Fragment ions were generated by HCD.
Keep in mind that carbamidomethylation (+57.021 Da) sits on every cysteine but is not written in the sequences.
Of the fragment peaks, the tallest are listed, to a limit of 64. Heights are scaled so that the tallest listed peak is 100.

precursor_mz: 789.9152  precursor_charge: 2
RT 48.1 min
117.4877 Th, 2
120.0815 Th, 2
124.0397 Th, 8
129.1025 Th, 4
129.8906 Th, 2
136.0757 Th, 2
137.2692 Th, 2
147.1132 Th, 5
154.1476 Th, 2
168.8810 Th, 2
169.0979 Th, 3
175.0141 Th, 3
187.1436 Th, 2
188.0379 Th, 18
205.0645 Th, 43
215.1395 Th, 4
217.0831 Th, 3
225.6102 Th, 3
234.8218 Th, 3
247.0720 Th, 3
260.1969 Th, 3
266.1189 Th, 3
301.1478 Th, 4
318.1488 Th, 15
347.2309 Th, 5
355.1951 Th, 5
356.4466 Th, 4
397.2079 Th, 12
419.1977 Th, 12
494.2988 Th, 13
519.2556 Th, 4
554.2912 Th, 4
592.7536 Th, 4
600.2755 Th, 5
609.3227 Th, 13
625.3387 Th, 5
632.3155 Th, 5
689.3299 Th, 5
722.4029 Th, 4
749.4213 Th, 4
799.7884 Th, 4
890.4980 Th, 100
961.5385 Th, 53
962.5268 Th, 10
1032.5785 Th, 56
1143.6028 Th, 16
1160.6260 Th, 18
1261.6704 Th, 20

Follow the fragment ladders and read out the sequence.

Converting the precursor at m/z 789.9152 (2+) to neutral mass gives 1577.816 Da.

y series | from C-terminus | start H2O + H+ (19.018):
y1 147.1132: +128.0954 = K
y2 260.1969: +113.0837 = L/I
y3 347.2309: +87.0340 = S
y4 494.2988: +147.0679 = F
y5 609.3227: +115.0239 = D
y6 722.4029: +113.0802 = L/I
y8 890.4980: +168.0951 = a gap that may be A + P (this step gives no order)
y9 961.5385: +71.0405 = A
y10 1032.5785: +71.0400 = A
y11 1160.6260: +128.0475 = Q
y12 1261.6704: +101.0444 = T
Intact peptide (MH+) less the final y ion: 317.15 = an unassigned stretch

b ladder as read from the N-terminus, with a proton (1.007) as the base:
b2 205.0645: +204.0572 = a gap that may be G + M(+15.99) (this step gives no order)
b3 318.1488: +113.0843 = L/I
b4 419.1977: +101.0489 = T
b 689.3299: +270.1322 = a gap that may be N + R (this step gives no order)

What the steps support is {204.0572}LTQAA{168.0951}LDFSLK; they leave the rest open. L stands for leucine or isoleucine, which have the same mass.

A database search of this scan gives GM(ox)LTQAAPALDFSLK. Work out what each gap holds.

204.0572 Da is GM(ox), whose residues add up to 204.057.
168.0951 Da is PA, whose residues add up to 168.090.
Whole peptide: calculated 1577.812 Da, measured 1577.816.

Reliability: confident
Fragment annotation:
imm. F	120.0815
y1-H2O+	129.1025
y1+	147.1132
internal-AP	169.0979
internal-LT-CO	187.1436
b2+	205.0645
internal-LT	215.1395
y2+	260.1969
b3+	318.1488
y3+	347.2309
internal-PALD	397.2079
b4+	419.1977
y4+	494.2988
b6-CH4SO+	554.2912
b6-H2O+	600.2755
y5+	609.3227
b7+	689.3299
y6+	722.4029
y8+	890.4980
y9+	961.5385
y10+	1032.5785
y11-NH3+	1143.6028
y11+	1160.6260
y12+	1261.6704